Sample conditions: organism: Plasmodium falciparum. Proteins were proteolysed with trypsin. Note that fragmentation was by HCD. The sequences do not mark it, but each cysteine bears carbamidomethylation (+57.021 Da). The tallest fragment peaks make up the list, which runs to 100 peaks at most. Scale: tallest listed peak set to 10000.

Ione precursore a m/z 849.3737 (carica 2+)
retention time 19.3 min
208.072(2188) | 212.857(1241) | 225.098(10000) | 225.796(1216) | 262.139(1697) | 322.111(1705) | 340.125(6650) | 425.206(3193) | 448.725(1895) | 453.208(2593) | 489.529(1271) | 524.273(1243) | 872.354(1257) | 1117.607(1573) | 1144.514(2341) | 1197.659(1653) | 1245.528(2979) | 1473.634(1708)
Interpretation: SHDITYNNNDVYDK
Confidence in the match: high
PTMs: none | Chemical formula: C72H104N20O28 | Error: -0.0 ppm | Bonds covered: 6 of 13 | Stretches of unproven order: S1-H2, T5-D10, D13-K14
Fragment ions: b2 at 225.10; b3 at 340.13; y3 at 425.21; y10 at 1245.53; b4 at 453.21; y12 at 1473.63; b3-H2O at 322.11; y2 at 262.14; y4 at 524.27